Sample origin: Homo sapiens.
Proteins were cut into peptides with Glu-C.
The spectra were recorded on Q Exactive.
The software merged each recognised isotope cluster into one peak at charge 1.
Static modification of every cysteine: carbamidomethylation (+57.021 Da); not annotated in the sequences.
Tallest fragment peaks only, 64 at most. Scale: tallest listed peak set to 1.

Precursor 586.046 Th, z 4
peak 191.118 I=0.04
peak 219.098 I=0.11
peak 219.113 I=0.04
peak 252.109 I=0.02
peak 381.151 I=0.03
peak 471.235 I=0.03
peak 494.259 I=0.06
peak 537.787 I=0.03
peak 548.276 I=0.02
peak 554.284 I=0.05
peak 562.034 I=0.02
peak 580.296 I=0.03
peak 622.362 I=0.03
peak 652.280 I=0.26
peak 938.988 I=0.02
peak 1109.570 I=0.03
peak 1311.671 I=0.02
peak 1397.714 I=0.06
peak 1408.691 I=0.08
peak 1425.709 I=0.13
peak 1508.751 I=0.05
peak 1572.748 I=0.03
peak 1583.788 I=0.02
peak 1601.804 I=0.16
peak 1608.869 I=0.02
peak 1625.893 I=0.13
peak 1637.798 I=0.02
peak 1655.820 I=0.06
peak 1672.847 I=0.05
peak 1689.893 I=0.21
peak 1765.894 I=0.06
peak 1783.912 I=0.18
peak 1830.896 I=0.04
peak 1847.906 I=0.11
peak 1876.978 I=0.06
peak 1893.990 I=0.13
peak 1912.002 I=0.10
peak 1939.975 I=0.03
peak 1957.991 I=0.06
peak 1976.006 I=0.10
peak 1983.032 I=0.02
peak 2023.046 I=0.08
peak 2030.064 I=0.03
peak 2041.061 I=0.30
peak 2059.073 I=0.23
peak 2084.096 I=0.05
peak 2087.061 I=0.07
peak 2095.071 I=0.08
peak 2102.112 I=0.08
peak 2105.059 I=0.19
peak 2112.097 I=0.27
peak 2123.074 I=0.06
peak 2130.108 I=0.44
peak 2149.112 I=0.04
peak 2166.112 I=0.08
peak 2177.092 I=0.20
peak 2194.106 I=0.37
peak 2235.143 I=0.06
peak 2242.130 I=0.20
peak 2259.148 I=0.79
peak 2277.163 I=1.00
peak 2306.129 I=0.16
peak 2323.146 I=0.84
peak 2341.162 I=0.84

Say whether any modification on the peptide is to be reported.
Yes. Modification entry: oxidation on M12.

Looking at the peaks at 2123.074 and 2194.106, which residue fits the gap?
The separation is 71.032, consistent with alanine (A) at residue mass 71.037.

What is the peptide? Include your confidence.
- HNERDRRIYANM(+15.99)FKKFAE (prob. 99%)

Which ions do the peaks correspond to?
219.10 → y2+
252.11 → b2+
381.15 → b3+
494.26 → y4+
622.36 → y5+
652.28 → b5+
1311.67 → b10+
1397.71 → a11+
1408.69 → b11-NH3+
1425.71 → b11+
1508.75 → b12-CH4SO+
1572.75 → b12+
1625.89 → y13-CH4SO+
1655.82 → b13-CH4SO+
1689.89 → y13+
1783.91 → b14-CH4SO+
1830.90 → b14-NH3+
1847.91 → b14+
1912.00 → b15-CH4SO+
1957.99 → b15-H2O+
1976.01 → b15+
2059.07 → b16-CH4SO+
2095.07 → a16+
2105.06 → b16-H2O+
2123.07 → b16+
2130.11 → b17-CH4SO+
2166.11 → a17+
2177.09 → b17-NH3+
2194.11 → b17+
2341.16 → prec+

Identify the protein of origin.
Peptidyl-prolyl cis-trans isomerase FKBP5 (FKBP5, Q13451), residues 401 to 418.

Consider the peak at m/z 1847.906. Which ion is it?
m/z: 1847.906 | Ion: b14+ | Description: the first 14 residues (HNERDRRIYANMFK), charge 1+

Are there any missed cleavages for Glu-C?
1 missed: after E3.